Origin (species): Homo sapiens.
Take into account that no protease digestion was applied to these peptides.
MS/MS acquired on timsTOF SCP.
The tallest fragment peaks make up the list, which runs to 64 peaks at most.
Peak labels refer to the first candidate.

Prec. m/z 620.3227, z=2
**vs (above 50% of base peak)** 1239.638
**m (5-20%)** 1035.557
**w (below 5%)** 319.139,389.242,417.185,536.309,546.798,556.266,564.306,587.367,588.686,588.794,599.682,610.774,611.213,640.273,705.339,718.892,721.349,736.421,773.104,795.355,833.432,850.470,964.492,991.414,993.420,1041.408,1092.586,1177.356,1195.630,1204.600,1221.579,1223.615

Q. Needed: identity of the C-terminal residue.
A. The residue is lysine (K).

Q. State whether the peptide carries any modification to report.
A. Nope.

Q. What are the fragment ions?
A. b4 = 319.139 | y3 = 389.242 | y4 = 536.309 | y11++ = 546.798 | y6 = 736.421 | y7-NH3 = 833.432 | y7 = 850.470 | b10 = 964.492 | y10 = 1035.557 | y11 = 1092.586 | prec = 1239.638

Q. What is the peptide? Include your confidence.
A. FGGGANSLFLEK
Estimated probability: 0.99

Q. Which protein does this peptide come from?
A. Protein Tob2 (TOB2, Q14106), residues 305 to 316.